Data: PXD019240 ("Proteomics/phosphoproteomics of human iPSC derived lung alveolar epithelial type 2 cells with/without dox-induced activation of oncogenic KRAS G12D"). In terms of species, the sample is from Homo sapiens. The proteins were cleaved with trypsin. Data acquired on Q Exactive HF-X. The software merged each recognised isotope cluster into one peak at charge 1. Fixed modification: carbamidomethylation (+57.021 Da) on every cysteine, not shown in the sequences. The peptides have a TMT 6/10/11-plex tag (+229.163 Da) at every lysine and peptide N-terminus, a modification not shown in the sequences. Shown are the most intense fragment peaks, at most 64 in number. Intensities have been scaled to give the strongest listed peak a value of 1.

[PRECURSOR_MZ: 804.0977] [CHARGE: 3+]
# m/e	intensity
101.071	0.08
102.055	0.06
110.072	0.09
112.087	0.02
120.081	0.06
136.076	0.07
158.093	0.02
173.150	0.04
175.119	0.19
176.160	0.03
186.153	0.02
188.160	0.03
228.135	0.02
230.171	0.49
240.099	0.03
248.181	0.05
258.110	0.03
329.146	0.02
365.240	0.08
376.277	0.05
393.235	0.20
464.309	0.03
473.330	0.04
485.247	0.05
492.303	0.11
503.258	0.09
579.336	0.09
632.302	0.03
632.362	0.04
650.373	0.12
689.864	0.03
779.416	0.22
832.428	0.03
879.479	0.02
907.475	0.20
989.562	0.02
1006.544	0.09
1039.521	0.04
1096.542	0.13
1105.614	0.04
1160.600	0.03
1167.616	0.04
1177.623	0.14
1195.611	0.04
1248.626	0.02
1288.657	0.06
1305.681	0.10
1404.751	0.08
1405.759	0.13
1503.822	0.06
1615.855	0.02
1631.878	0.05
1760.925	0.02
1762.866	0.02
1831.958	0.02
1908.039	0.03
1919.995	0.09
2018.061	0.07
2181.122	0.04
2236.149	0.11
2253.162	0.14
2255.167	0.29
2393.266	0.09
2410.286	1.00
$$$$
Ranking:
#1 YVSAEQVVQGMKEAQER - very strong, 99%
PTMs: only the fixed ones; Formula: C98[13C]8H174N26[15N]2O33S; Bond coverage: 13 of 16; Organism: Homo sapiens; Precursor neutral mass: 2409.271 Da; Order taken from the database: G10-M11, A14-E16
Matched peaks: 101.071 -> immonium Q; 102.055 -> immonium E; 112.087 -> immonium R-NH3; 136.076 -> immonium Y; 158.093 -> y1-NH3; 175.119 -> y1; 228.135 -> QV internal; 230.171 -> intact tag; 240.099 -> EQ-H2O internal; 258.110 -> EQ internal; 329.146 -> AEQ internal; 365.240 -> a1; 393.235 -> b1; 464.309 -> a2; 485.247 -> y4-H2O; 492.303 -> b2; 503.258 -> y4; 579.336 -> b3; 632.302 -> y5; 632.362 -> b4-H2O; 650.373 -> b4; 779.416 -> b5; 879.479 -> a6; 907.475 -> b6; 989.562 -> y6; 1006.544 -> b7; 1105.614 -> b8; 1160.600 -> y8-NH3; 1177.623 -> y8; 1288.657 -> y9-NH3; 1305.681 -> y9; 1404.751 -> y10; 1405.759 -> y10 M+1; 1503.822 -> y11; 1631.878 -> y12; 1760.925 -> y13; 1831.958 -> y14; 1908.039 -> b13; 2018.061 -> y16; 2410.286 -> p